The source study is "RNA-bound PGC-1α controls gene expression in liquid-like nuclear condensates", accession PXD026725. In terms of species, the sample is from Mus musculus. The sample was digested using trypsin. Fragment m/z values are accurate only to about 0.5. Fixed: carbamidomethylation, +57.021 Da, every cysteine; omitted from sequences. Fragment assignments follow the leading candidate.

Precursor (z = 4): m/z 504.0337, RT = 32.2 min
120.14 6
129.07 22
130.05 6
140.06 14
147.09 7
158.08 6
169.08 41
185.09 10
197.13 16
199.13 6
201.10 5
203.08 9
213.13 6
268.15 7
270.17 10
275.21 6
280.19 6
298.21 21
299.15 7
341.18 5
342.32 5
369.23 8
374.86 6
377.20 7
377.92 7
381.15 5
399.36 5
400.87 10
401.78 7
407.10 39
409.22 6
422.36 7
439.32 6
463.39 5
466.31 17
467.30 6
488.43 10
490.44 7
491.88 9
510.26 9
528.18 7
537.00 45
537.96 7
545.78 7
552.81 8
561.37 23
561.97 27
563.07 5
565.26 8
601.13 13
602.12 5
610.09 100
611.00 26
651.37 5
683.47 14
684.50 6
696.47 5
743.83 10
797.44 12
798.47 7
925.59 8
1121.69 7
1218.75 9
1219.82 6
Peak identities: 129.07 (y1-H2O); 147.09 (y1); 203.08 (a2); 213.13 (b2-H2O); 275.21 (y2); 407.10 (y11^3); 409.22 (b4-H2O); 463.39 (y8^2); 510.26 (b5-H2O); 528.18 (b5); 552.81 (y10-NH3^2 or y10-H2O^2); 561.37 (y10^2); 601.13 (y11-H2O^2); 610.09 (y11^2); 683.47 (y6); 684.50 (y6 13C); 696.47 (b7); 743.83 (y14^2); 797.44 (y7); 798.47 (y7 13C); 925.59 (y8); 1121.69 (y10); 1218.75 (y11); 1219.82 (y11 13C)
Matches:
* ETPVTPAVPPVKNPSSHKK [99%]
PTMs: none
Elemental formula: C90H149N25O27
Monoisotopic mass: 2012.1055 Da
Mass error: +0.1 ppm
Cleavages seen: 9 of 18
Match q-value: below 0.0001
Taxon: Mus musculus
Measured neutral mass: 2012.106 Da
Order not shown by the fragments: E1-T5, P6-A7, P10-V11, P14-H17